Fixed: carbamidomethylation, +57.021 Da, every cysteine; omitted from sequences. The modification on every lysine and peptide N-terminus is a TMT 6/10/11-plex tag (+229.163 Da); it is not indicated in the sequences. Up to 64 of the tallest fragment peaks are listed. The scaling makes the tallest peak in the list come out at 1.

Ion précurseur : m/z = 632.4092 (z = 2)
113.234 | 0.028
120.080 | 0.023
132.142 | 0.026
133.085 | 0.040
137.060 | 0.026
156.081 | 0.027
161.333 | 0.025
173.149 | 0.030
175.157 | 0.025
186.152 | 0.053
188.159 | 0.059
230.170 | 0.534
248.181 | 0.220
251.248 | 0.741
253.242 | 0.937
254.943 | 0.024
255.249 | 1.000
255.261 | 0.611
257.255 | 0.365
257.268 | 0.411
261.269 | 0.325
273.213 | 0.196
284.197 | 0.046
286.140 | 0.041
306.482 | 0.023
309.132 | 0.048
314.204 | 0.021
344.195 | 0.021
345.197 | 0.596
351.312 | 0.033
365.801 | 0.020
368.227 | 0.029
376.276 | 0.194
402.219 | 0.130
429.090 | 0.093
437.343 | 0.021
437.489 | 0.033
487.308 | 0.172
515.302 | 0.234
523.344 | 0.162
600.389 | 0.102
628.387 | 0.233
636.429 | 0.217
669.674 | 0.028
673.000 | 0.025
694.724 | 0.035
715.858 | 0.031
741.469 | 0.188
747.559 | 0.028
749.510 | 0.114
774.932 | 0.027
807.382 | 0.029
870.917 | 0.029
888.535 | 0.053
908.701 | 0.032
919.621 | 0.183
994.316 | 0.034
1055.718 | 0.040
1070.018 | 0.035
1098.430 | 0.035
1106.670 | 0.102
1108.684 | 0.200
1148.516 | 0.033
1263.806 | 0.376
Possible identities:
1. DGIILFK (99%)
Monoisotopic mass: 1262.8004 Da | Mass error: +2.7 ppm | Matched intensity: 36% | Cleavages seen: 6 of 6 | Source protein: Protein disulfide-isomerase (A0A3Q2CL87) | Protein positions: 200-206 | Organism: Cyprinodon variegatus | Stretches of unproven order: none
Fragment ions: 345.197 b1, 230.170 cleaved tag, 1263.806 p, 515.302 b3, 628.387 b4, 636.429 y3, 376.276 y1, 741.469 b5, 919.621 y6, 487.308 a3, 523.344 y2, 402.219 b2, 749.510 y4, 600.389 a4, 888.535 b6, 284.197 internal GII, 120.080 imm F

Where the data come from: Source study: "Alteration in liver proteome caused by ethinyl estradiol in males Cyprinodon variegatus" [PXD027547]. Sample organism: Cyprinodon variegatus. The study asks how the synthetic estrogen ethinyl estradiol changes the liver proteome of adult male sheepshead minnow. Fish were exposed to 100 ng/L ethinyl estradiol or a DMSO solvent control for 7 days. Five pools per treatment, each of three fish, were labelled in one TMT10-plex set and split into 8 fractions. Conditions of this sample: run type: fraction series; material: liver; sex: male; TMT mix: 5 ethinyl estradiol 100 ng/L pools and 5 solvent control (DMSO) pools; time: 7 days exposure. Cleaved with trypsin. The peptides were measured on LTQ Orbitrap Elite.